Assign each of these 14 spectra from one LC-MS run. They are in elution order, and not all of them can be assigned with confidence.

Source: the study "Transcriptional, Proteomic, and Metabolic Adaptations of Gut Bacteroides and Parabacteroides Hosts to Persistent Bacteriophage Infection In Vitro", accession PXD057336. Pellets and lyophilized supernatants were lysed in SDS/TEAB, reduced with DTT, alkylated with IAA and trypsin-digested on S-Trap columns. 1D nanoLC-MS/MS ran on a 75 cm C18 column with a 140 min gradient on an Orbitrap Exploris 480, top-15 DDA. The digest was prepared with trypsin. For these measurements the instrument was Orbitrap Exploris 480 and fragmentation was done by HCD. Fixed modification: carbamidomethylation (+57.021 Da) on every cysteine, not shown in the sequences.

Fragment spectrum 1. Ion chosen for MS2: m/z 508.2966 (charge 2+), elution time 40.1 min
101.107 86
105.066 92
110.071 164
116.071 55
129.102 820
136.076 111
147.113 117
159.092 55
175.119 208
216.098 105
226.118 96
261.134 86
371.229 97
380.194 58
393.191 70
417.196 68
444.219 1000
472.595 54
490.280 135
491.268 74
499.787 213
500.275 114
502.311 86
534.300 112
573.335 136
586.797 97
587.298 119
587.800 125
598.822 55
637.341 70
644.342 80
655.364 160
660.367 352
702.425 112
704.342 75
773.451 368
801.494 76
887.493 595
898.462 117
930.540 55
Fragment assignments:
- 175.119: y1
- 573.335: y5
- 660.367: y6
- 773.451: y7
- 887.493: y8
- 226.118: b2-NH3
- 101.107: a1
- 499.787: precursor-NH3^2
- 371.229: int. LSGL
Best candidate: KNLSGLVER (confident, 99%)
Further peaks fit a co-eluting peptide: SQLEHEVSLAQKR (3+), giving b2 216.098, y4 502.311, y6 702.425, y7 801.494, y8 930.540

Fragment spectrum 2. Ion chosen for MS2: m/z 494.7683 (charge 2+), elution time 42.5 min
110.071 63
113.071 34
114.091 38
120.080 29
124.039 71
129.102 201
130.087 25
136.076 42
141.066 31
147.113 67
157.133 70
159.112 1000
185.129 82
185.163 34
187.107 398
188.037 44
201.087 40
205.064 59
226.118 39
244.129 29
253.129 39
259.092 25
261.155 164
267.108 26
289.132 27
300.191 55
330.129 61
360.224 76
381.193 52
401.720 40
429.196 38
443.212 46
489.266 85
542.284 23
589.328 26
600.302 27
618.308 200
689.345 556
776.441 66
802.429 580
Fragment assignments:
- 147.113: y1
- 261.155: y2
- 360.224: y3
- 489.266: y4
- 618.308: y5
- 689.345: y6
- 802.429: y7
- 401.720: y7^2
- 187.107: b2
- 300.191: b3
- 129.102: y1-H2O
- 130.087: y1-NH3
- 244.129: y2-NH3
- 600.302: y5-H2O
- 159.112: a2
- 157.133: int. IA-CO
- 185.129: int. IA
- 201.087: int. AE
- 259.092: int. EE
- 330.129: int. AEE
- 429.196: int. AEEV
- 443.212: int. IAEE
Best candidate: SVIAEEVNK (confident, 99%)

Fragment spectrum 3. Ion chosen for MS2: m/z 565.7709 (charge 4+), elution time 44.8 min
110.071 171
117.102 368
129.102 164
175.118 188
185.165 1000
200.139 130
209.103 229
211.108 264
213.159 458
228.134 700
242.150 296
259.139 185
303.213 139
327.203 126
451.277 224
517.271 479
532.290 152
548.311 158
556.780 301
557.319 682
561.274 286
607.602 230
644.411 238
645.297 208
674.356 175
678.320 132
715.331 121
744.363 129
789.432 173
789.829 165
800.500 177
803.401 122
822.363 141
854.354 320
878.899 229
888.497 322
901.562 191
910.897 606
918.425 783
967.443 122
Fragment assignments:
- 175.118: y1
- 517.271: y5
- 259.139: y5^2
- 789.829: y14^2
- 854.354: y15^2
- 910.897: y16^2
- 607.602: y16^3
- 967.443: y17^2
- 645.297: y17^3
- 678.320: y18^3
- 228.134: b2
- 327.203: b3
- 744.363: y8-CH4SO
- 878.899: y16-CH4SO^2
- 211.108: b2-NH3
- 200.139: a2
- 561.274: precursor-H2O^4
- 110.071: immonium H
Best candidate: VQVILECTEHKDSGM[Oxidation]PGTSR (fairly confident, 90%)

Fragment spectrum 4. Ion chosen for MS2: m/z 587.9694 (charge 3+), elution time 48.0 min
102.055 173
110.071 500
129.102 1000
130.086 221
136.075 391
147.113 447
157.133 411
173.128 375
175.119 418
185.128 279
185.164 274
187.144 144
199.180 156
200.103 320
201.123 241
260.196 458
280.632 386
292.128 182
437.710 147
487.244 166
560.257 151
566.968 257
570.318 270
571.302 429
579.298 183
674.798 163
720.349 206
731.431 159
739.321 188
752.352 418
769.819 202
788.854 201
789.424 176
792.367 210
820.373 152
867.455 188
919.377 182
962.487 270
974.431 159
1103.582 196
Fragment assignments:
- 147.113: y1
- 789.424: y7
- 1103.582: y10
- 560.257: b5
- 280.632: b5^2
- 437.710: b8^2
- 487.244: b9^2
- 129.102: y1-H2O
- 130.086: y1-NH3
- 102.055: immonium E
- 110.071: immonium H
Best candidate: HTSPHVTNVVEVDVTK (fairly confident, 90%)

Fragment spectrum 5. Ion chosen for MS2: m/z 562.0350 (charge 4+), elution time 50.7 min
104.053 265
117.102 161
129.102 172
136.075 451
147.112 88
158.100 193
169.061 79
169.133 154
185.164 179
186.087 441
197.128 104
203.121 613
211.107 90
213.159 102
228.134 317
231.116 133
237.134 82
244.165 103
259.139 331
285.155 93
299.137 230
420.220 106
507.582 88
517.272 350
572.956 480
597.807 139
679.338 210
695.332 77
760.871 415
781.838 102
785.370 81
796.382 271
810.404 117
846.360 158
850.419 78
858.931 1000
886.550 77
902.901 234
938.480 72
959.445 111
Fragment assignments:
- 597.807: y11^2
- 679.338: y12^2
- 760.871: y13^2
- 507.582: y13^3
- 810.404: y14^2
- 858.931: y15^2
- 572.956: y15^3
- 231.116: b2
- 259.139: y2-NH3
- 850.419: y15-NH3^2
- 203.121: a2
- 169.133: int. PV-CO
- 186.087: int. GQ
- 197.128: int. PV
- 285.155: int. VGQ
- 104.053: immonium M
- 136.075: immonium Y
Best candidate: MVGQIPVYYAHNNTGRPATR (fairly confident, 90%)

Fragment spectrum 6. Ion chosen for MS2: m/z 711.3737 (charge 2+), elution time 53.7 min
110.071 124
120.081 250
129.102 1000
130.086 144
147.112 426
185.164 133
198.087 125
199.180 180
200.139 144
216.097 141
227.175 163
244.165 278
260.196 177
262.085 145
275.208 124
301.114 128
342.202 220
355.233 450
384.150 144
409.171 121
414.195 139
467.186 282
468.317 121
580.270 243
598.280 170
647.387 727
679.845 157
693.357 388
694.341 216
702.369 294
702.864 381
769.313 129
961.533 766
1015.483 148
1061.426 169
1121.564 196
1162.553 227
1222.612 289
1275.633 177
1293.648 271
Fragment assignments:
- 147.112: y1
- 260.196: y2
- 961.533: y8
- 1121.564: y9
- 1222.612: y10
- 1293.648: y11
- 200.139: b2
- 1015.483: b9
- 1162.553: b10
- 1275.633: b11
- 129.102: y1-H2O
- 130.086: y1-NH3
- 702.369: precursor-H2O^2
- 702.864: precursor-NH3^2
- 120.081: immonium F
Best candidate: KATCPIENTFLK (confident, 99%)

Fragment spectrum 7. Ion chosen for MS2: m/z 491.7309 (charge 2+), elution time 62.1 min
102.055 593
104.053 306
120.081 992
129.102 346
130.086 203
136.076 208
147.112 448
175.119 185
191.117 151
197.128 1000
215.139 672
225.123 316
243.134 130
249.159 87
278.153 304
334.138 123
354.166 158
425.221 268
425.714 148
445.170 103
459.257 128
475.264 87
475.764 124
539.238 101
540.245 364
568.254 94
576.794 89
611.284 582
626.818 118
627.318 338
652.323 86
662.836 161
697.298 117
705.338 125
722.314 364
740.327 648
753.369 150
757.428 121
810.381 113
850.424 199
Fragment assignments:
- 147.112: y1
- 278.153: y2
- 425.221: y3
- 540.245: y4
- 611.284: y5
- 740.327: y6
- 243.134: b2
- 129.102: y1-H2O
- 130.086: y1-NH3
- 722.314: y6-H2O
- 225.123: b2-H2O
- 354.166: b3-H2O
- 102.055: a1
- 215.139: a2
- 334.138: int. ADF
- 104.053: immonium M
- 120.081: immonium F
Best candidate: ELEADFMK (confident, 99%)

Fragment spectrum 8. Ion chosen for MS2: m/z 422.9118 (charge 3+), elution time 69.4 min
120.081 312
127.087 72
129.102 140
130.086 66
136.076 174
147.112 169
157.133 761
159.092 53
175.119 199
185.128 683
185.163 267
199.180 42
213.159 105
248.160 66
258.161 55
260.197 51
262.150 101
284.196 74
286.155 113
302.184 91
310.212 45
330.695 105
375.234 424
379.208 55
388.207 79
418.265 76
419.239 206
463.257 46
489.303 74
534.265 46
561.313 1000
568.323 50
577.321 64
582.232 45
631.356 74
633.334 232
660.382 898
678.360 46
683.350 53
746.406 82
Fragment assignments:
- 147.112: y1
- 248.160: y2
- 418.265: y4
- 489.303: y5
- 577.321: y10^2
- 631.356: b5
- 129.102: y1-H2O
- 130.086: y1-NH3
- 120.081: immonium F
Best candidate: LDRVFFAGLTK (fairly confident, 90%)
Further peaks fit a co-eluting peptide: ALVWLSR (2+), giving y1 175.119, b2 185.128, y2 262.150, b3 284.196, y3 375.234, y4 561.313, y5 660.382

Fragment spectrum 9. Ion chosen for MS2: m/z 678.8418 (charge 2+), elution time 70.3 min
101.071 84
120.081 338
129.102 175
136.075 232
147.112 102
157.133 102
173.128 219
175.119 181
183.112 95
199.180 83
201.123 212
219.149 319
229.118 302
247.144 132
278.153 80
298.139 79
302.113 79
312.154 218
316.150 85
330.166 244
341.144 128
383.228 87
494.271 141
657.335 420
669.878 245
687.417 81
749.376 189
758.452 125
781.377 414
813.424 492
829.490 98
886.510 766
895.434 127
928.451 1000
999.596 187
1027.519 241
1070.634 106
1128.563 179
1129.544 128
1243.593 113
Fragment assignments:
- 175.119: y1
- 494.271: y4
- 657.335: y5
- 813.424: y7
- 928.451: y8
- 1027.519: y9
- 1128.563: y10
- 1243.593: y11
- 229.118: b2
- 330.166: b3
- 312.154: b3-H2O
- 201.123: a2
- 298.139: int. DTV-H2O
- 316.150: int. DTV
- 136.075: immonium Y
Best candidate: LDTVDGVYGYVR (confident, 99%)
Further peaks fit a co-eluting peptide: QGTAIGAAINLATR (2+), giving y6 687.417, y7 758.452, y8 829.490, y9 886.510, y10 999.596, y11 1070.634

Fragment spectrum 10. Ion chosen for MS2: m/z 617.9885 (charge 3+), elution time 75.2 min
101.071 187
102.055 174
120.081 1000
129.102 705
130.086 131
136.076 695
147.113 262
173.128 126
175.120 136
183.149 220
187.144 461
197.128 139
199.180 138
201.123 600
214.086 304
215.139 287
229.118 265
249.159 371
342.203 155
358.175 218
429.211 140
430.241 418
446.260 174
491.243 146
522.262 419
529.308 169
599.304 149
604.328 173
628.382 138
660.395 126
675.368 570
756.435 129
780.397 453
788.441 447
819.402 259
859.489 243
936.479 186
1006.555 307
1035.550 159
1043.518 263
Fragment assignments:
- 1043.518: y10
- 522.262: y10^2
- 342.203: b3
- 599.304: b5
- 780.397: b14-NH3^2
- 199.180: a2
- 101.071: immonium Q
- 102.055: immonium E
Best candidate: LLDEQPIPPMTNVKGEA (tentative, 60%)
Further peaks fit a co-eluting peptide: LYDFEKEGIQVVPSAR (3+), giving y1 175.120, y4 430.241, y5 529.308, y6 628.382, y7 756.435

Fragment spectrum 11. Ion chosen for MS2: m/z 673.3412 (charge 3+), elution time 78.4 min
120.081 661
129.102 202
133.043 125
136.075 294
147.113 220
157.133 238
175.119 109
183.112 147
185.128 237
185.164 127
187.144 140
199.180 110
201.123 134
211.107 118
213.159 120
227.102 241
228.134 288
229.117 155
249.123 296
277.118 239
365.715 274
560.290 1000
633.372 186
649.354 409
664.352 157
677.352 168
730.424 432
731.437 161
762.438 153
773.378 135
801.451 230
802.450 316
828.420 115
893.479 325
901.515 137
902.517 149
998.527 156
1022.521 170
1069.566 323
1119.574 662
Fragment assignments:
- 175.119: y1
- 633.372: y5
- 730.424: y6
- 365.715: y6^2
- 120.081: immonium F
- 133.043: immonium C(cam)
- 136.075: immonium Y
Best candidate: IQDYHVTSLCAPPTIFR (fairly confident, 85%)
Further peaks fit a co-eluting peptide: INPEMLPYLEK (2+), giving y1 147.113, b2 228.134, y5 649.354, y6 762.438, y7 893.479, y8 1022.521, y9 1119.574

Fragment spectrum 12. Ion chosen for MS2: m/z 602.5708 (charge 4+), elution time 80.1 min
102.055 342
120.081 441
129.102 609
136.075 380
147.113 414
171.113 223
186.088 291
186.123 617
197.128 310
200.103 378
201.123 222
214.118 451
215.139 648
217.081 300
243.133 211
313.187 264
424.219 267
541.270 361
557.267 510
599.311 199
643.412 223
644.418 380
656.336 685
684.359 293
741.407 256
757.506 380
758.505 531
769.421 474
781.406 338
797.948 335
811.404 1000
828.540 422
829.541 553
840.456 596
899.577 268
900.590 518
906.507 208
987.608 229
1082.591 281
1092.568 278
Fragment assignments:
- 147.113: y1
- 557.267: y5
- 656.336: y6
- 769.421: y7
- 840.456: y8
- 684.359: y13^2
- 243.133: b2
- 129.102: y1-H2O
- 102.055: a1
- 215.139: a2
- 313.187: int. LAQ
Best candidate: ELAQILKEDPTTDIAIVGHTDK (fairly confident, 90%)

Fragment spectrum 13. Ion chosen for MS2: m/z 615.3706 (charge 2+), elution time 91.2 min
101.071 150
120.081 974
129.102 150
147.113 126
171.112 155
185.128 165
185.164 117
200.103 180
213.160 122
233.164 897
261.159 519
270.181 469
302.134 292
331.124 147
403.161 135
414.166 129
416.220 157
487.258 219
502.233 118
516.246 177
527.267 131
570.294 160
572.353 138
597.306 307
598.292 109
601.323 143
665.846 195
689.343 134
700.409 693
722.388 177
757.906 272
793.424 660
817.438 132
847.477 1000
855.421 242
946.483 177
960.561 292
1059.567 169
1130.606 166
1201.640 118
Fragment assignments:
- 572.353: y6
- 700.409: y8
- 847.477: y9
- 960.561: y10
- 171.112: b2
- 270.181: b3
- 120.081: immonium F
Best candidate: IGVIFGAGIGGIR (fairly confident, 90%)

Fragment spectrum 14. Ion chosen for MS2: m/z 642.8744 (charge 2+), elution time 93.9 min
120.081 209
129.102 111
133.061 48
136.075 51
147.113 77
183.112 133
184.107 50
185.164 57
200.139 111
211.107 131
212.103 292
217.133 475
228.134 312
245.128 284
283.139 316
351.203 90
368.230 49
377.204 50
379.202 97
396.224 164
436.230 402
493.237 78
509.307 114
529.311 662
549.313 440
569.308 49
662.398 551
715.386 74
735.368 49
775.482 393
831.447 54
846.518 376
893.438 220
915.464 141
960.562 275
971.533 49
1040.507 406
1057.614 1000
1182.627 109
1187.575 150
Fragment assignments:
- 436.230: y4
- 549.313: y5
- 662.398: y6
- 775.482: y7
- 846.518: y8
- 960.562: y9
- 1057.614: y10
- 529.311: y10^2
- 228.134: b2
- 211.107: b2-NH3
- 493.237: b5-NH3
- 200.139: a2
- 184.107: int. NP-CO
- 212.103: int. NP
- 283.139: int. PNA
- 396.224: int. PNAL
- 509.307: int. PNALL
- 120.081: immonium F
Best candidate: INPNALLIGFGR (confident, 99%)